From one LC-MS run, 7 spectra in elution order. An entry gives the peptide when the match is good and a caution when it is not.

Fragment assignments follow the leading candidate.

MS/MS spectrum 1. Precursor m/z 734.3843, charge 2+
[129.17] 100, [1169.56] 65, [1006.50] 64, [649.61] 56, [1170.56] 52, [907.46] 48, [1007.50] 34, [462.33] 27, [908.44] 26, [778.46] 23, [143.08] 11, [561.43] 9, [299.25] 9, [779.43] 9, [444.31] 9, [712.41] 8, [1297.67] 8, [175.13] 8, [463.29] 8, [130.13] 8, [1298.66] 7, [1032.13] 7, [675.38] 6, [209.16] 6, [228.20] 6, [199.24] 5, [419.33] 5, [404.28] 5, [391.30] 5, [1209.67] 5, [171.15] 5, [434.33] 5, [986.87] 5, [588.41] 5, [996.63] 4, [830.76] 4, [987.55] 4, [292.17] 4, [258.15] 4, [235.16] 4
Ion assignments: y1 = 175.13; y3 = 404.28; y5 = 588.41; y6 = 675.38; y7 = 778.46; y8 = 907.46; y9 = 1006.50; y10 = 1169.56; y11 = 1297.67; y11++ = 649.61; b2 = 171.15; b3 = 299.25; b4 = 462.33; b5 = 561.43; b4-H2O = 444.31; a2 = 143.08; a4 = 434.33; b4 M+1 = 463.29; y7 M+1 = 779.43; y8 M+1 = 908.44; y9 M+1 = 1007.50; y10 M+1 = 1170.56; y11 M+1 = 1298.66
Leading candidate: AVKYVECSALTQR (strong)

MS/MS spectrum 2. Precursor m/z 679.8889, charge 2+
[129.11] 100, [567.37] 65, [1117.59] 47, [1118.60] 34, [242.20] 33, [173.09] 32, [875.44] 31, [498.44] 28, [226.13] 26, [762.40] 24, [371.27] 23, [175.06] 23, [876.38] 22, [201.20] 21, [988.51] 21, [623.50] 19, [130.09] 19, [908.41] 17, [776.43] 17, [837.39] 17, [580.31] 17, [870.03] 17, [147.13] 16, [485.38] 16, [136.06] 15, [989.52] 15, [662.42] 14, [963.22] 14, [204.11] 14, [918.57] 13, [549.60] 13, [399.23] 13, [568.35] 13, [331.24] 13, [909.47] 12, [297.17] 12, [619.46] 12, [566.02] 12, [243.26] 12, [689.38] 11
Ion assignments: y1 = 147.13; y3 = 331.24; y7 = 762.40; y8 = 875.44; y9 = 988.51; y10 = 1117.59; y11++ = 623.50; b2 = 242.20; b3 = 371.27; y1-H2O = 129.11; b5-NH3 = 580.31; y8 M+1 = 876.38; y9 M+1 = 989.52; y10 M+1 = 1118.60
Leading candidate: LKEIICEQAAIK (strong)

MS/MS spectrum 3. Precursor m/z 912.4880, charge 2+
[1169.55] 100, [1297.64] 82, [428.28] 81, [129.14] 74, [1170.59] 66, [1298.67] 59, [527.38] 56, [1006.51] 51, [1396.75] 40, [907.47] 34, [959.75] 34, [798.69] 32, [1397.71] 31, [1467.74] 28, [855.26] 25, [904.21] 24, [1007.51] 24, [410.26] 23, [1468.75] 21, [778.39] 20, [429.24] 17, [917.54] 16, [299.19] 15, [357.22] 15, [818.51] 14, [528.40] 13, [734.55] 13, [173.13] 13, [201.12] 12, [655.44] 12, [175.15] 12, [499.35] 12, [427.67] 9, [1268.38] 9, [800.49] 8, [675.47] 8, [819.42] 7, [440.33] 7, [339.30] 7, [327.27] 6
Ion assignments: y1 = 175.15; y6 = 675.47; y7 = 778.39; y8 = 907.47; y9 = 1006.51; y10 = 1169.55; y11 = 1297.64; y12 = 1396.75; y13 = 1467.74; y13++ = 734.55; y14++ = 798.69; y15++ = 855.26; b3 = 357.22; b4 = 428.28; b5 = 527.38; b6 = 655.44; b7 = 818.51; b8 = 917.54; b3-H2O = 339.30; b4-H2O = 410.26; b7-H2O = 800.49; a2 = 201.12; a5 or y4-H2O = 499.35; b4 M+1 = 429.24; b5 M+1 = 528.40; b7 M+1 = 819.42; y9 M+1 = 1007.51; y10 M+1 = 1170.59; y11 M+1 = 1298.67; y12 M+1 = 1397.71; y13 M+1 = 1468.75
Leading candidate: DLKAVKYVECSALTQR (strong)

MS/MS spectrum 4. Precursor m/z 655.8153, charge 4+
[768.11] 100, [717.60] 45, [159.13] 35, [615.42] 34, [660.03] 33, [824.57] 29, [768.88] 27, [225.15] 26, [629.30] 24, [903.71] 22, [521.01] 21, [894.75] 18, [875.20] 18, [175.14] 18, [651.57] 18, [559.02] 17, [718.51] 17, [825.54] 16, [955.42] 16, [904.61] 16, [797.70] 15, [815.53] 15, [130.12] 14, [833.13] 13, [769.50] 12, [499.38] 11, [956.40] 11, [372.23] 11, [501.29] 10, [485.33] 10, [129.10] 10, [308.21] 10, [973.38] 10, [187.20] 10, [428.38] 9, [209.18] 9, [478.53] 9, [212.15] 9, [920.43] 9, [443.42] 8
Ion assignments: y1 = 175.14; y5 = 615.42; y5++ = 308.21; y9++ = 559.02; y11++ = 660.03; y12++ = 717.60; y13++ = 768.11; y14++ = 824.57; y15++ = 875.20; y16++ = 903.71; b2 = 225.15; b3 = 372.23; b4 = 501.29; b5 = 629.30; b8 = 973.38; b8-H2O = 955.42; b6 or y14-H2O++ = 815.53; W immonium = 159.13
Leading candidate: SHFEQWGTLTDCVVMRDPNTKR (strong)

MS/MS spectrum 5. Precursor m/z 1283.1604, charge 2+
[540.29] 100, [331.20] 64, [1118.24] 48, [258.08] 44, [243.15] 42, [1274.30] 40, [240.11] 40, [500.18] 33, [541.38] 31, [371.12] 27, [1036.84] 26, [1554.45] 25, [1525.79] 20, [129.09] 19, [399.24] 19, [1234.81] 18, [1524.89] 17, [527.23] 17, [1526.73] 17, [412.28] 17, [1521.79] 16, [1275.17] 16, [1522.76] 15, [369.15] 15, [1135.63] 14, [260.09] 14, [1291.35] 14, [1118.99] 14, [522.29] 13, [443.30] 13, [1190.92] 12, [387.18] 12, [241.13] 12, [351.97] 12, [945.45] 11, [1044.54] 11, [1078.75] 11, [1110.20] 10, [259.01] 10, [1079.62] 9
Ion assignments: y3 = 331.20; b2 = 243.15; b4 = 443.30; b20++ = 1118.24; y1-H2O = 129.09; b5-NH3 = 540.29; precursor-H2O++ = 1274.30; b5-NH3 M+1 = 541.38
Leading candidate: ELISNASDALDKIRYESLTDPSK (weak)

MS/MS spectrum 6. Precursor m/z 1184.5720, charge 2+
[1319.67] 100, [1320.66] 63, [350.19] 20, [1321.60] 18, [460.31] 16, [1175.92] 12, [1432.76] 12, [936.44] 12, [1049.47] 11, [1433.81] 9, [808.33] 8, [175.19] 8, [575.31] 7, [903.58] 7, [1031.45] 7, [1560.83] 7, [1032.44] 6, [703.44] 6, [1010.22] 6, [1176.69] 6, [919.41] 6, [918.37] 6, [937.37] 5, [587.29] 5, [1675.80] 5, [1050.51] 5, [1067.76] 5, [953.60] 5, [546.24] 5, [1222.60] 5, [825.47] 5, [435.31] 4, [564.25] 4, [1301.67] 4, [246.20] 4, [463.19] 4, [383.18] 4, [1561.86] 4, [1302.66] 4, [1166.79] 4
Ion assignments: y1 = 175.19; y2 = 246.20; y4 = 460.31; y5 = 575.31; y6 = 703.44; y8 = 903.58; y11 = 1222.60; y12 = 1319.67; y13 = 1432.76; y14 = 1560.83; y15 = 1675.80; y17++ = 953.60; y18++ = 1010.22; y19++ = 1067.76; b3 = 350.19; b4 = 463.19; b5 = 564.25; b7 = 808.33; b8 = 936.44; b9 = 1049.47; y12-H2O = 1301.67; b5-H2O = 546.24; b8-H2O = 918.37; b8-NH3 = 919.41; b9-H2O = 1031.45; a4 = 435.31; precursor-H2O++ = 1175.92; b8 M+1 = 937.37; b9 M+1 = 1050.51; y12 M+1 = 1320.66; y13 M+1 = 1433.81; y14 M+1 = 1561.86
Leading candidate: YADLTEDQLPSCESLKDTIAR (strong)

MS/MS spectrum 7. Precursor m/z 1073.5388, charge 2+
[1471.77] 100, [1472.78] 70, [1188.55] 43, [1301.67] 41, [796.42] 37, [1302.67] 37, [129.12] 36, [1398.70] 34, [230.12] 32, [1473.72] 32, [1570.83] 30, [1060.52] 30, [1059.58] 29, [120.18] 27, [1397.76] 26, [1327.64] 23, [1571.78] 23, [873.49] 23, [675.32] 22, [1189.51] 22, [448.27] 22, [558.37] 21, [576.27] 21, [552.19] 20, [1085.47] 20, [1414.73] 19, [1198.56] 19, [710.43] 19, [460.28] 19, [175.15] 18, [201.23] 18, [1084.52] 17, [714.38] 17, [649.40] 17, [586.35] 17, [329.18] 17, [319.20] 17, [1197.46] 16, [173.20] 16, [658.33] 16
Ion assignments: y5 = 710.43; y6 = 873.49; y8 = 1059.58; y9 = 1188.55; y10 = 1301.67; y11 = 1414.73; y12 = 1471.77; y13 = 1570.83; b5 = 448.27; b6 = 576.27; b7 = 675.32; y1-H2O = 129.12; y11-NH3 = 1397.76; b3-H2O = 230.12; b4-H2O = 329.18; b6-H2O = 558.37; b7-NH3 = 658.33; b8-H2O = 714.38; a4 = 319.20; F immonium = 120.18; y9 M+1 = 1189.51; y10 M+1 = 1302.67; y12 M+1 = 1472.78; y13 M+1 = 1571.78
Leading candidate: GSCVTQVGLLESVYEMFRK (strong)

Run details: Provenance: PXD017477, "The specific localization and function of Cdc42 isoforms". The sample was sourced from Homo sapiens. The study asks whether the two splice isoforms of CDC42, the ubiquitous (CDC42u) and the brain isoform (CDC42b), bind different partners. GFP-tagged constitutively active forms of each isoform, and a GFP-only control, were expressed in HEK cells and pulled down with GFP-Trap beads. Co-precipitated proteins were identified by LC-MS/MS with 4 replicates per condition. GFP-Trap pull-down from transfected HEK cell lysates, on-bead trypsin/LysC digestion, C18 StageTip desalting; nanoLC C18 50 cm, 100 min gradient, Orbitrap Fusion with HCD and ion-trap MS/MS; Sequest HT/Proteome Discoverer search results (.msf). The sample: strain: HEK; material: cell lysate; extract: GFP-Trap immunoprecipitation, on-bead trypsin/LysC digest; time: 2 days after transfection. The proteins were cleaved with trypsin. For these measurements the instrument was Orbitrap Fusion and fragmentation was done by HCD. Low-resolution MS/MS; allow 0.5 m/z on fragment masses.